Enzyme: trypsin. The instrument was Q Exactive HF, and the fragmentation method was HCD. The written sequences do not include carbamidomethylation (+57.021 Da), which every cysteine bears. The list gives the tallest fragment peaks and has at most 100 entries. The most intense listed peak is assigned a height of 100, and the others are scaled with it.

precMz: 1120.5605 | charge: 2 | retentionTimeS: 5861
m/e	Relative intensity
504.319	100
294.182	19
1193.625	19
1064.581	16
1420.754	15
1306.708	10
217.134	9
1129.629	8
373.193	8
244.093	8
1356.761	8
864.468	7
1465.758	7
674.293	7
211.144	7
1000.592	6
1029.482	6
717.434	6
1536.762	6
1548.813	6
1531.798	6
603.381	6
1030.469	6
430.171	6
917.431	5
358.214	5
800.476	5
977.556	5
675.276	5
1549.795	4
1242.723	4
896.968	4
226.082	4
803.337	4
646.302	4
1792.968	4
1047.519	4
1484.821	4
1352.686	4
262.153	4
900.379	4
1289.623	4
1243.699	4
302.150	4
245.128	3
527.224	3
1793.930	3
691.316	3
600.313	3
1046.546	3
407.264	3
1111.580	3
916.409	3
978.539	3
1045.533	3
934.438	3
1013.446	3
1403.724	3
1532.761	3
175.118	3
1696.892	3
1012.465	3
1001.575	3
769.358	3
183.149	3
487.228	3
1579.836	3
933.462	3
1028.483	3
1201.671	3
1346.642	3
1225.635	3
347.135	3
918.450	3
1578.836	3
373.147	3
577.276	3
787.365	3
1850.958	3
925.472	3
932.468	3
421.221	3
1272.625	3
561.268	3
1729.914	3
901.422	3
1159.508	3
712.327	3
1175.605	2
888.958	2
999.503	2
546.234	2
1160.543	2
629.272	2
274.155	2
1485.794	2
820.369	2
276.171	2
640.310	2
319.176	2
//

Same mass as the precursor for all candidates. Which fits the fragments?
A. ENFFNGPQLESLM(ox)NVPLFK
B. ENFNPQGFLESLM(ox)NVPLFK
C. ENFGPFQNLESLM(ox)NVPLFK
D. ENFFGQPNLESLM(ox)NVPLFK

(C)
Ion matches (b and y): 13 for A, 12 for B, 16 for C and 14 for D.

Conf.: 99%
Fragment annotation:
internal PL-CO	183.149
internal PL	211.144
internal PF-CO	217.134
b2-H2O	226.082
b2	244.093
internal PF	245.128
y2-H2O	276.171
y2	294.182
internal FGP	302.150
internal PLF	358.214
b3-H2O	373.147
y3	407.264
b4-H2O	430.171
internal PFQN	487.228
y4	504.319
b5-H2O	527.224
internal PFQNL	600.313
y5	603.381
b6-H2O	674.293
b6-NH3	675.276
y6	717.434
b7-NH3	803.337
b7	820.369
y7	864.468
y15 2+	896.968
y16 2+	925.472
y8	977.556
b9-H2O	1029.482
b9-NH3	1030.469
y18-NH3 2+	1047.519
y9	1064.581
y10-CH4SO	1129.629
b10-NH3	1159.508
y10-H2O	1175.605
y10	1193.625
y11	1306.708
y12-CH4SO	1356.761
y12-NH3	1403.724
y12	1420.754
y13-CH4SO	1484.821
y13-NH3	1531.798
y13	1548.813